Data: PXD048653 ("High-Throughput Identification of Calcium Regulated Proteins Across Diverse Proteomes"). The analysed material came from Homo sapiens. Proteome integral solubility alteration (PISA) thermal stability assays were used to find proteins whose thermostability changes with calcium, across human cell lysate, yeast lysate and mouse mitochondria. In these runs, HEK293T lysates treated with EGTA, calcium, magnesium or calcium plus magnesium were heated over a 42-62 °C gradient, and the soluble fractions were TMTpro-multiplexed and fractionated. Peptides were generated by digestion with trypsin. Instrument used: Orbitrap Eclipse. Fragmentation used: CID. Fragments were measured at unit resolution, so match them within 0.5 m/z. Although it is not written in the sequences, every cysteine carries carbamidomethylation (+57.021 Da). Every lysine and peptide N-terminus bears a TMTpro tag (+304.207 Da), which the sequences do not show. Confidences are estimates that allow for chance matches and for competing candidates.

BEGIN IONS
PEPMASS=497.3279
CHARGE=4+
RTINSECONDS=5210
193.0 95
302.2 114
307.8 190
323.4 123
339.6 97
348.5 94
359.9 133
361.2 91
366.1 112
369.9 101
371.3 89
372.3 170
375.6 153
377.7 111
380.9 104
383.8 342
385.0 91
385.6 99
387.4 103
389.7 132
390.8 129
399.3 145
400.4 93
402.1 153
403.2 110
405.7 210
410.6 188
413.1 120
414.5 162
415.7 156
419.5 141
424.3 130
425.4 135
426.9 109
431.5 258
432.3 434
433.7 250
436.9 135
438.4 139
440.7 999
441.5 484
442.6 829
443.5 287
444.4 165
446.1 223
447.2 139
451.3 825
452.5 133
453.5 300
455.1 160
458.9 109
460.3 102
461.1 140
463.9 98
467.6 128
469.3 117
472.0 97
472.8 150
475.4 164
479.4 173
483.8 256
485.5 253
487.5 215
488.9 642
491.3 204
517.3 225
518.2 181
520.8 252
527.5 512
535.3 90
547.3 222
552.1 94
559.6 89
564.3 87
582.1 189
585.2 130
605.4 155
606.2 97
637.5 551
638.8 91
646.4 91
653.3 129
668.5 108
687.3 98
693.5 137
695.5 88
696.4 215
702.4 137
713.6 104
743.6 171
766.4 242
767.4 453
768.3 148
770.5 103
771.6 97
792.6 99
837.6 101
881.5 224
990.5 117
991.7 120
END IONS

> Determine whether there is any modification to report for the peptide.
The answer is no.

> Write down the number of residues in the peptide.
10 residues in total.

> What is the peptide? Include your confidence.
LVPVGYGIKK, probability 0.99

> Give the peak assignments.
y1 at 451.3 | y2²⁺ at 442.6 | y4²⁺ at 527.5 | y6²⁺ at 637.5 | b2 at 517.3 | b4 at 713.6 | b5 at 770.5 | b7 at 990.5 | y1 isotope at 452.5

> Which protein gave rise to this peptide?
Elongation factor 1-beta (EEF1B2, P24534), residues 177 to 186.

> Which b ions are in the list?
b2, b4, b5 and b7.

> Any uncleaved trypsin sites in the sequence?
Missed cleavages: 1; C-terminal to K9.